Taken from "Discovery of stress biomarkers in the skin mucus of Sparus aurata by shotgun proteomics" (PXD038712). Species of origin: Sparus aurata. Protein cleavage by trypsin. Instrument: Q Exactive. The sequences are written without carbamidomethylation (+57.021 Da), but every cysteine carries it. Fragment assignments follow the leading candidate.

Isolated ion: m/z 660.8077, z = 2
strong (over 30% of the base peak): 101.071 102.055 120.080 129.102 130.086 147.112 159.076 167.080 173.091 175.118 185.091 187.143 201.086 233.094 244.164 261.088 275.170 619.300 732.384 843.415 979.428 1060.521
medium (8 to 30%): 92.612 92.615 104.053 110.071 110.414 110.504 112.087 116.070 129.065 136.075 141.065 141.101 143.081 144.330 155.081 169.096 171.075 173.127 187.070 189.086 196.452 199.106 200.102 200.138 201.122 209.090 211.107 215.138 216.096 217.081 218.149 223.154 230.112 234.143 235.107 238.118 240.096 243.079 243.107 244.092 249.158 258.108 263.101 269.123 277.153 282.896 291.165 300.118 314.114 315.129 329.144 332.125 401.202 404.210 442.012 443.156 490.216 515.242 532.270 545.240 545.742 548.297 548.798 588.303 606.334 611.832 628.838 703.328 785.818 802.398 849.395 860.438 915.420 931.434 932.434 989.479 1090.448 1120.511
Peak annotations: 147.112 y1 +K; 218.149 y2 +A; 275.170 y3 +G; 404.210 y4 +E; 532.270 y5 +Q; 619.300 y6 +S; 732.384 y7 +L; 860.438 y8 +Q; 989.479 y9 +E; 1060.521 y10 +A; 261.088 b2 +EM; 332.125 b3 +A; 129.102 y1-18; 130.086 y1-17; 200.138 y2-18; 201.122 y2-17; 515.242 y5-17; 843.415 y8-17; 243.079 b2-18; 314.114 b3-18; 443.156 b4-18; 102.055 a1; 233.094 a2; 240.096 EGA-18 internal; 258.108 EGA internal; 315.129 QEG internal; 329.144 AEQ internal; 101.071 Q immonium; 104.053 M immonium
Sequence: EMAEQLSQEGAK, 0.99
Chemical formula: C53H89N15O22S | Calculated mass: 1319.6027 Da | Explained intensity: 41% | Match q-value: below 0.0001 | Protein match: AMP deaminase (AMPD3, A0A671TUS2) | Location: 78-89